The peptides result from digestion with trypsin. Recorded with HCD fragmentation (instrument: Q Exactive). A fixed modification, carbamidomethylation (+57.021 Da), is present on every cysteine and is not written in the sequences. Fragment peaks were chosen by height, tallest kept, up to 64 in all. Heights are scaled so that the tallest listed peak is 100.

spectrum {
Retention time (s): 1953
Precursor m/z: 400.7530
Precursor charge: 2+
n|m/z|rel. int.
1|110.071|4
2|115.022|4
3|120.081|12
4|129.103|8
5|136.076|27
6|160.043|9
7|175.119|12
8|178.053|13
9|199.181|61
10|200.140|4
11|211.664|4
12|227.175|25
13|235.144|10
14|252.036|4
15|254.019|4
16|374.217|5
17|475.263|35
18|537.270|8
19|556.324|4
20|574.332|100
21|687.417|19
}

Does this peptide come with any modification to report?
None to report.

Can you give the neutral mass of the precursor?
Neutral mass: 799.491 Da; formula: (m/z − 1.00728) × 2.

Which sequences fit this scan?
  LLVTQAR (very strong, 98%)

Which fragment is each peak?
175.119,y1
199.181,a2
227.175,b2
374.217,y3
475.263,y4
556.324,y5-H2O
574.332,y5
687.417,y6

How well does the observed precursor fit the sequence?
The theoretical value, m/z 400.7531, yields a relative error of -0.2 ppm.